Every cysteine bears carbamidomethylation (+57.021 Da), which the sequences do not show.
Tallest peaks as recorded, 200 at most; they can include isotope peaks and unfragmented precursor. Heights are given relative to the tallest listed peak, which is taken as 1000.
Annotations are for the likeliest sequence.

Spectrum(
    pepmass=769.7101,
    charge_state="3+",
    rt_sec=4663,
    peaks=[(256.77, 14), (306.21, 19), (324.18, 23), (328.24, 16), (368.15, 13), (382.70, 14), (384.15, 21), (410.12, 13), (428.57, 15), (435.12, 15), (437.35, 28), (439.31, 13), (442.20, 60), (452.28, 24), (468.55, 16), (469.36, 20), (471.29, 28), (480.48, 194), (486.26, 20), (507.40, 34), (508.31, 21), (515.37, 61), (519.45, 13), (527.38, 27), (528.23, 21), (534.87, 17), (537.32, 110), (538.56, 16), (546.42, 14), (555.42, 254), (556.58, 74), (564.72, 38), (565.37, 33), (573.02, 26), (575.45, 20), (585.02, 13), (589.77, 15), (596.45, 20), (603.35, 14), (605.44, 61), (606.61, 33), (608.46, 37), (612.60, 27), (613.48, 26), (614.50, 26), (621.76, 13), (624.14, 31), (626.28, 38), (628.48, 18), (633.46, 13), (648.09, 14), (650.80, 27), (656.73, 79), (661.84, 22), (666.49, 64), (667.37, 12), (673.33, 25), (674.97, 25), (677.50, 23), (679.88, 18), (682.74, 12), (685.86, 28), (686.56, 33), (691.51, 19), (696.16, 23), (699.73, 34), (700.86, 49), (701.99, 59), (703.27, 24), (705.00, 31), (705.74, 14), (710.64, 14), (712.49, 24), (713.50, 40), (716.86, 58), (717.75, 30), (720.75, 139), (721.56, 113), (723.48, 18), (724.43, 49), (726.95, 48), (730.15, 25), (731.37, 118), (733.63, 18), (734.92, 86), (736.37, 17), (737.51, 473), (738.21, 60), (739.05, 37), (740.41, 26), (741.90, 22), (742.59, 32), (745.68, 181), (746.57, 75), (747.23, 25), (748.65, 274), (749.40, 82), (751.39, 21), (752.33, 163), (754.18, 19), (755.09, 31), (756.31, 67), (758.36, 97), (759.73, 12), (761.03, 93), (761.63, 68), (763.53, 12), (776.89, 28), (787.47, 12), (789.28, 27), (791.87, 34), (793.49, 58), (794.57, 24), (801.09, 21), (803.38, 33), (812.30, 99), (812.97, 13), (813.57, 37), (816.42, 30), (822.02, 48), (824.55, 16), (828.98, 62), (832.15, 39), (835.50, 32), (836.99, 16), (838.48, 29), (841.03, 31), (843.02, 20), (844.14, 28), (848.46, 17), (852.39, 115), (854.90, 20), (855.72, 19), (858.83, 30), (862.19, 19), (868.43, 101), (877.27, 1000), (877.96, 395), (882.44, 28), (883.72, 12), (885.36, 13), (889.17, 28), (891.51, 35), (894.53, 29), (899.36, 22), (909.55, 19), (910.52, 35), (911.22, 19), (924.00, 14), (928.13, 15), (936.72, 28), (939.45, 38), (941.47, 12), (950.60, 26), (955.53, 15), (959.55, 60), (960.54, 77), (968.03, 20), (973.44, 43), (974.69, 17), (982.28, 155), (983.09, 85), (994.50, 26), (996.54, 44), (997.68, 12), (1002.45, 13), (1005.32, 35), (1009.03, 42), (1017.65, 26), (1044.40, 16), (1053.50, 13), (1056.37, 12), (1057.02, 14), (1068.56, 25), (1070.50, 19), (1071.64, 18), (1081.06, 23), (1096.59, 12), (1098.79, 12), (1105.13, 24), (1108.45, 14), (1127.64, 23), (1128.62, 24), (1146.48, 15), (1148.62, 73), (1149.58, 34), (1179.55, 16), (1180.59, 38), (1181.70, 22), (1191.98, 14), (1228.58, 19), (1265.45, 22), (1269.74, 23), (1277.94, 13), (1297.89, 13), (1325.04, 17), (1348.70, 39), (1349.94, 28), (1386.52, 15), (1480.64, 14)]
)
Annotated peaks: 959.55 is y9 | 480.48 is y9++ | 1127.64 is y11 | 748.65 is y15++ | 877.27 is y17++ | 982.28 is y19++ | 442.20 is b5 | 812.30 is b8 | 996.54 is b10 | 1180.59 is b12 | 1348.70 is b14 | 852.39 is b18++ | 537.32 is b6-H2O | 555.42 is b6 or y11-H2O++ | 758.36 is y7-NH3 or b16-H2O++ | 737.51 is p-H3PO4+++ | 997.68 is b10 M+1 | 1181.70 is b12 M+1
Candidate: VSSAPIPCPSPSPAPSAVPS[Phospho]PPK 0.90; or VSSAPIPCPSPSPAPS[Phospho]AVPSPPK 0.05
The fragments leave the site open.
Modified residues: phosphorylation on S20
Precursor mass error: +2.9 ppm
Backbone bonds with an ion: 8 of 22
Order not fixed by the main ion series: V1-A4, P7-C8, P9-S10, P11-S12, P13-A14, P15-V18, P19-K23

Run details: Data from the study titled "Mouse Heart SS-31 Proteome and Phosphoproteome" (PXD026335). Source organism: Mus musculus. Conditions of this sample: material: heart; extract: phosphopeptide enrichment (Fe-IMAC); method: LTQ Orbitrap Velos, CID ion trap MS/MS. Enzyme used for proteolysis: trypsin. Fragmentation mode: CID. Fragment tolerance: 0.5 m/z.